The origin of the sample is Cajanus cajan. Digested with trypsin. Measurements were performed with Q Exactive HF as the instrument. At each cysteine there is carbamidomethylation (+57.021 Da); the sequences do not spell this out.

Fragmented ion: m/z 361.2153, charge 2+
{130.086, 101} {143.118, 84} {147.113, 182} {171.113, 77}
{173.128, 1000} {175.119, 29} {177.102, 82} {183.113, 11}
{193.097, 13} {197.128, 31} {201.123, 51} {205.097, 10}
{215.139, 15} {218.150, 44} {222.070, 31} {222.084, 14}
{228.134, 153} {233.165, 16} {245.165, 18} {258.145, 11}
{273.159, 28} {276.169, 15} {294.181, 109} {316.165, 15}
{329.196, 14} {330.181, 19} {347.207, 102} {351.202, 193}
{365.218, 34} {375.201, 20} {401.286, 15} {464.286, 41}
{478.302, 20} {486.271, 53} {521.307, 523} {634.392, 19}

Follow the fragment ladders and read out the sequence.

With m/z 361.2153 and charge 2+, the precursor has a neutral mass of 720.416 Da.

Start at 19.018 (water plus a proton) and follow the y series from the C-terminus:
y1 147.113: +128.095 = K
y2 294.181: +147.068 = F
y3 351.202: +57.021 = G
y4 464.286: +113.084 = L/I
y5 521.307: +57.021 = G
y6 634.392: +113.085 = L/I
From: last y ion; to: whole peptide (MH+); difference: 87.03 = S

Series: b; read from: N-terminus; start: a proton (1.007):
b2 201.123: +200.116 = a gap that may be L/I + S, or T + V (this step gives no order)
b3 258.145: +57.022 = G

Matched peptide: SIGLGFK. Calculated mass: 720.417 Da. These steps cannot tell L from I.

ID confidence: 0.99
Ion assignments: 130.09 (y1-NH3), 143.12 (int(IG-CO)), 147.11 (y1), 171.11 (int(IG)), 173.13 (a2), 177.10 (int(GF-CO)), 183.11 (b2-H2O), 201.12 (b2), 205.10 (int(GF)), 228.13 (int(GLG)), 258.15 (b3), 276.17 (y2-H2O), 294.18 (y2), 351.20 (y3), 375.20 (int(GLGF)), 464.29 (y4), 521.31 (y5), 634.39 (y6)